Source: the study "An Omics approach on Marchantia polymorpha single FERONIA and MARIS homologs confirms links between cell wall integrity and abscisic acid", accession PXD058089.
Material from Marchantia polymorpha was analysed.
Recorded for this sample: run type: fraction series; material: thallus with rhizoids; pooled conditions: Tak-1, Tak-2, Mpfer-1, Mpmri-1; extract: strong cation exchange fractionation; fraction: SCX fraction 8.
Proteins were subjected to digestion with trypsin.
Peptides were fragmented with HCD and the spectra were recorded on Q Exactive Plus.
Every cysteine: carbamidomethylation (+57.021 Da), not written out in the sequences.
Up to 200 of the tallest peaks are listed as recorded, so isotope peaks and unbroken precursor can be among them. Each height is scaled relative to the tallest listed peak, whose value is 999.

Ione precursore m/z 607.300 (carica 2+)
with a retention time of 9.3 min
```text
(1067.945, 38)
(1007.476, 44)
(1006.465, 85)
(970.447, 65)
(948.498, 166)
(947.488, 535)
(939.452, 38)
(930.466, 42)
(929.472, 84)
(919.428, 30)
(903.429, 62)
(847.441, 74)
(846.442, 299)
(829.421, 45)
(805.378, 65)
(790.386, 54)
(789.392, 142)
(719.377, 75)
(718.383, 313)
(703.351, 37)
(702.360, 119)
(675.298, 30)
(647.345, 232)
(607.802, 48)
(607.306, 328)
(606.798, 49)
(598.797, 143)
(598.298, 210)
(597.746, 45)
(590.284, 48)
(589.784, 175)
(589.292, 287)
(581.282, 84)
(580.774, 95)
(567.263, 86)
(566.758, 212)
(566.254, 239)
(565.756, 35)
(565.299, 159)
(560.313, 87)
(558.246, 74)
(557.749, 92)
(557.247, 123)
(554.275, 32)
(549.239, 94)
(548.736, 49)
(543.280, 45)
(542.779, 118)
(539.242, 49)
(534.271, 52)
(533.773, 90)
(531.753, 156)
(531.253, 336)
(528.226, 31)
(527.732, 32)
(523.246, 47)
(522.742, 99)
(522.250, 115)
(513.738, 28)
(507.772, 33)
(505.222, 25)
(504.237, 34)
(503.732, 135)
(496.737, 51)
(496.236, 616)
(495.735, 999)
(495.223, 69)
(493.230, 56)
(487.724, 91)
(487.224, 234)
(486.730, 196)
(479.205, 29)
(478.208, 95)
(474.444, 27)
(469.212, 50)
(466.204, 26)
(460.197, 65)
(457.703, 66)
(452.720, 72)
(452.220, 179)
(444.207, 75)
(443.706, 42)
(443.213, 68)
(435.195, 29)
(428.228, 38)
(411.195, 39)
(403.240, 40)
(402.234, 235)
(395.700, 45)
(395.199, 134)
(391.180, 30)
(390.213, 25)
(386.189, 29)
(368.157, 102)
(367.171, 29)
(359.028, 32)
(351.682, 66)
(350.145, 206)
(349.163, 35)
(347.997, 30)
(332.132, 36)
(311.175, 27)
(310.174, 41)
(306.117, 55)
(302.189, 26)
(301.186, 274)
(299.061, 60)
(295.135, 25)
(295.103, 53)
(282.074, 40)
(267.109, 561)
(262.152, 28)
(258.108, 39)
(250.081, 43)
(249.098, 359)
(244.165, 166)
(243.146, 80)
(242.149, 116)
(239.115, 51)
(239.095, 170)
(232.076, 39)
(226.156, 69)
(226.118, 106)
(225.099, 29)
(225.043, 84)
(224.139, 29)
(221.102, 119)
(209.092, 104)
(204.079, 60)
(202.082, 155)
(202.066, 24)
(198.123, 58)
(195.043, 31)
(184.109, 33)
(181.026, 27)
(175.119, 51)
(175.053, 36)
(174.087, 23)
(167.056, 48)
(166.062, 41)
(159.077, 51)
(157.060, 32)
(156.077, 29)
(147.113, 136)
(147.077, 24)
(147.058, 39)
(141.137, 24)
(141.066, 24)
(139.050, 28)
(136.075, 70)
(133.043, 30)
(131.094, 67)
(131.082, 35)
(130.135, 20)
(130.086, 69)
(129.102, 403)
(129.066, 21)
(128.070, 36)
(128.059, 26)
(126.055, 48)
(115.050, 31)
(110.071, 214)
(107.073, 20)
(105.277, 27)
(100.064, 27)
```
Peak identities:
- imm. H, 110.071
- y1, 175.119
- a2, 239.115
- b2-H2O, 249.098
- y2, 262.152
- b2, 267.109
- int(HTQ-H2O), 349.163
- b3-H2O, 350.145
- int(HTQ), 367.171
- b3, 368.157
- y3, 390.213
- b4-H2O, 478.208
- y10-H2O++, 533.773
- y10-H2O++ M+1, 534.271
- y10++, 542.779
- y10++ M+1, 543.280
- b5-H2O, 549.239
- y5, 560.313
- precursor-H2O++, 598.298
- precursor-H2O++ M+1, 598.797
- y6, 647.345
- y7, 718.383
- y8-NH3, 829.421
- y8, 846.442
- y8 M+1, 847.441
- y9-H2O, 929.472
- y9, 947.488
- y9 M+1, 948.498
Candidate peptides:
* EHTQASGLQSR (confident)
Mods: none
Elemental formula: C48H80N18O19
Theoretical neutral mass: 1212.5847 Da
Explained intensity: 27%
Cleavages seen: 9 of 10
From protein: BZIP domain-containing protein (AXG93_4225s1180, A0A176WTG9)
Stretches of unproven order: G7-L8